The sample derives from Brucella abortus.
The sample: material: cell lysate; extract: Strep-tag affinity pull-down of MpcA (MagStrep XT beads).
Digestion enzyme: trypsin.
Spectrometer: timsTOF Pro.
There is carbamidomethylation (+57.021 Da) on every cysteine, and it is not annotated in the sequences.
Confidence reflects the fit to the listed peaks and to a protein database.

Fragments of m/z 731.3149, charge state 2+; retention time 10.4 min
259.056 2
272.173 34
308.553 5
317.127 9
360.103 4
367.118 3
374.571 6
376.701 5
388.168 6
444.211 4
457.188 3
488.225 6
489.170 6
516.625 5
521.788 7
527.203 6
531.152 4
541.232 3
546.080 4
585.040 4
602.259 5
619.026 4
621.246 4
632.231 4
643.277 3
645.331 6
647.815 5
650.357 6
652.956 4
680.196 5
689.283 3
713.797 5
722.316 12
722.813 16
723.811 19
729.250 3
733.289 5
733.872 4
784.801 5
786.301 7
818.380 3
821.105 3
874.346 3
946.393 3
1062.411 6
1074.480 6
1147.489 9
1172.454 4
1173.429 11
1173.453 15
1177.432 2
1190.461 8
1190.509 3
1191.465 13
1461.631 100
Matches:
1. QGMADEDAKEDPR | 0.90
Elemental formula: C57H92N18O25S; Calculated monoisotopic mass: 1460.6202 Da; Cleavages seen: 5 of 12; Source protein: Sec-independent protein translocase protein TatA (tatA, Q57DM5); Residues: 41-53; Protein's organism: Brucella abortus; Residues whose order the peaks leave open: Q1-M3, D5-E6, D7-K9, E10-D11, P12-R13
Interpreted peaks: 1461.631 [p] | 272.173 [y2] | 722.813 [p-NH3²⁺] | 722.316 [p-H2O²⁺] | 1173.429 [b11-NH3] | 317.127 [b3] | 1190.461 [b11] | 388.168 [b4] | 1074.480 [y9] | 1172.454 [b11-H2O] | 632.231 [b6] | 360.103 [internal DED] | 444.211 [internal EDAK] | 946.393 [b9] | 729.250 [b7-H2O]